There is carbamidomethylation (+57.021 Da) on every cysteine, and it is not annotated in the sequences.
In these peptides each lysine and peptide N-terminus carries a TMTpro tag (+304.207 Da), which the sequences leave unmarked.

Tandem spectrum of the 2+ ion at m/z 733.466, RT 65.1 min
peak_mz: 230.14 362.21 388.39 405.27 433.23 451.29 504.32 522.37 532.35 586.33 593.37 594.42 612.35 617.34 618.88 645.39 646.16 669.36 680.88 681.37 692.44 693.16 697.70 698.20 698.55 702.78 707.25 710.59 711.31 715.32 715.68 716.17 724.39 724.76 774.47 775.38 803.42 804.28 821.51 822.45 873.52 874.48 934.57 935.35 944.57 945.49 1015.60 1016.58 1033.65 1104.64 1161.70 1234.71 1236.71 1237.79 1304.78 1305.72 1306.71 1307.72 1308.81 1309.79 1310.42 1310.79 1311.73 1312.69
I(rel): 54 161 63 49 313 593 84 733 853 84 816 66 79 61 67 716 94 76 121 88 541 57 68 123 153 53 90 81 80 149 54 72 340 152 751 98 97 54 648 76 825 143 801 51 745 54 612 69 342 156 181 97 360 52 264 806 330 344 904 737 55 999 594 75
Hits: {"GAVIEVAAK": 0.99}
Modifications: only the fixed ones
Chemical formula: C54[13C]14H118N12[15N]4O18
Monoisotopic mass: 1464.9161 Da
Explained intensity: 58%
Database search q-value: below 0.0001
Source protein: MaoC family protein (KY5_4770, A0A291QDZ2)
Residues: 100-108
Organism: Streptomyces formicae
Measured neutral mass: 1464.917 Da
Assigned peaks: 451.29 y1; 522.37 y2; 593.37 y3; 692.44 y4; 821.51 y5; 934.57 y6; 1033.65 y7; 1104.64 y8; 362.21 b1; 433.23 b2; 532.35 b3; 645.39 b4; 774.47 b5; 873.52 b6; 944.57 b7; 1015.60 b8; 803.42 y5-18; 405.27 a2; 617.34 a4; 504.32 a3 or y2-18; 724.39 precursor-18^2+; 594.42 y3 13C; 775.38 b5 13C; 804.28 y5-18 13C; 822.45 y5 13C; 874.48 b6 13C; 945.49 b7 13C

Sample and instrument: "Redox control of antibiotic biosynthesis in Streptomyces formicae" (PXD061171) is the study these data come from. This sample is of Streptomyces formicae origin. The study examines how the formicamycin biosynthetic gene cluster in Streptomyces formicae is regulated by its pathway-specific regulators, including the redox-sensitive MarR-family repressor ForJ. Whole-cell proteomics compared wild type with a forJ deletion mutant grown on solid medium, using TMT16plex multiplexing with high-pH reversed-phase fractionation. Experimental condition: material: whole-cell biomass; medium: SFM agar; time: 5 days growth. Protease used: trypsin. Note that the data were acquired on Orbitrap Eclipse with CID fragmentation. MS2 resolution: low (0.5 m/z tolerance).